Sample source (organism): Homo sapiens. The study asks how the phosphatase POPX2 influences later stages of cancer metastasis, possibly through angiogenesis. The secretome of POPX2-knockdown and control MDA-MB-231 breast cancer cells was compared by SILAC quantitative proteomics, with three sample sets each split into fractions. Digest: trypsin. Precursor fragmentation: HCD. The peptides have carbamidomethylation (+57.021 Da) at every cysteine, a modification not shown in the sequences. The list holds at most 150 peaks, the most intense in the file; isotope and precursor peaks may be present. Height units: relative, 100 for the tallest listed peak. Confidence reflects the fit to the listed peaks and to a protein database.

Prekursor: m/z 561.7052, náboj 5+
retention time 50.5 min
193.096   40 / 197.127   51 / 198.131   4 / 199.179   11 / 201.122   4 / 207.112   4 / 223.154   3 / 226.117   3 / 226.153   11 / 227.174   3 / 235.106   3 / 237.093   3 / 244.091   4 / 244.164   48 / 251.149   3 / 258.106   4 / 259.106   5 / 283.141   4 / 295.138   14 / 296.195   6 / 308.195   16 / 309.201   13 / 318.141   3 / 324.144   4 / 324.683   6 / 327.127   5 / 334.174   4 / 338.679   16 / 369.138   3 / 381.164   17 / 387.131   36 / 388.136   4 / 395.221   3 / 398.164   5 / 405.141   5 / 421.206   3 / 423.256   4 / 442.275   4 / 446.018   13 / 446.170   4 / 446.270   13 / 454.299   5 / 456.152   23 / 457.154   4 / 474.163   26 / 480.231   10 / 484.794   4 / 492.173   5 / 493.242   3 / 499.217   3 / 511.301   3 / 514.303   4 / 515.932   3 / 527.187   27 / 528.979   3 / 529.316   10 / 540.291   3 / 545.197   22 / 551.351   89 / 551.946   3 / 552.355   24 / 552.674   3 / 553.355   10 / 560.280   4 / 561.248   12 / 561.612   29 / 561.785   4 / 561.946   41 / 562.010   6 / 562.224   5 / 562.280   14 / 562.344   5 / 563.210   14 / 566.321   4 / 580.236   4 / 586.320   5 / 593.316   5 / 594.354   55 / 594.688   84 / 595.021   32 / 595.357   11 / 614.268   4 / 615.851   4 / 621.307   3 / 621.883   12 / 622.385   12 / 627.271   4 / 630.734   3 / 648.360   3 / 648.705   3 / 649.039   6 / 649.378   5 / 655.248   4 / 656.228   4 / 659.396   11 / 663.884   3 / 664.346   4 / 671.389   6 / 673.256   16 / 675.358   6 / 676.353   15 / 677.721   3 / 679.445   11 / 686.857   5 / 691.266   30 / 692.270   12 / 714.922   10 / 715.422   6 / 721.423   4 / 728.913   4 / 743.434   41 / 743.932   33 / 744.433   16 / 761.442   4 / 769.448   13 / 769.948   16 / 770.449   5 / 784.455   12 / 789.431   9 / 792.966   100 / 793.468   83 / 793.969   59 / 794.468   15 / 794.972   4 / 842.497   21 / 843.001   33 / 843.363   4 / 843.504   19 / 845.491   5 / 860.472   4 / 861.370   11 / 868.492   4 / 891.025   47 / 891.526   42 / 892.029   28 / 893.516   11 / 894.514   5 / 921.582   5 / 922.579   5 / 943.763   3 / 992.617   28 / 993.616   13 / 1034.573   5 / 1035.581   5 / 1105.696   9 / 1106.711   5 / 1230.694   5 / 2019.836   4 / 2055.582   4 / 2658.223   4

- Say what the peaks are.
  244.164 [y2], 454.299 [y4], 551.351 [y5], 679.445 [y6], 921.582 [y8], 992.617 [y9], 1105.696 [y10], 621.883 [y11++], 714.922 [y12++], 743.434 [y13++], 792.966 [y14++], 528.979 [y14+++], 842.497 [y15++], 891.025 [y16++], 594.354 [y16+++], 648.705 [y17+++], 258.106 [b3], 405.141 [b4], 492.173 [b5], 691.266 [b7], 861.370 [b9], 226.153 [y2-H2O], 784.455 [y14-NH3++], 387.131 [b4-H2O], 474.163 [b5-H2O], 545.197 [b6-H2O], 627.271 [b7-CH4SO], 673.256 [b7-H2O], 843.363 [b9-H2O], 197.127 [internal PV], 223.154 [internal HI-CO], 251.149 [internal HI], 296.195 [internal PVV], 308.195 [internal PPL], 318.141 [internal GYP], 324.144 [internal WH], 334.174 [internal LGY], 381.164 [internal GWH], 442.275 [internal ANKK], 480.231 [internal VGWH], 676.353 [internal PVVGWH], 198.131 [internal PV iso1], 388.136 [b4-H2O iso1], 552.355 [y5 iso1], 553.355 [y5 iso2], 594.688 [y16+++ iso1], 595.021 [y16+++ iso2], 595.357 [y16+++ iso3], 622.385 [y11++ iso1], 649.039 [y17+++ iso1], 649.378 [y17+++ iso2], 692.270 [b7 iso1], 715.422 [y12++ iso1], 743.932 [y13++ iso1], 744.433 [y13++ iso2], 793.468 [y14++ iso1], 793.969 [y14++ iso2], 794.468 [y14++ iso3], 843.001 [y15++ iso1], 843.504 [y15++ iso2], 891.526 [y16++ iso1], 892.029 [y16++ iso2], 922.579 [y8 iso1], 993.616 [y9 iso1]

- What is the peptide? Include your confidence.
  EGAM(ox)SAQLGYPVVGWHIANKKPPLPK (99%)

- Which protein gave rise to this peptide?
  Dystroglycan 1 (DAG1, Q14118), residues 283 to 308.

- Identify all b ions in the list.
  b3, b4, b5, b7 and b9.

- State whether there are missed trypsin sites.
  1 found, after K20.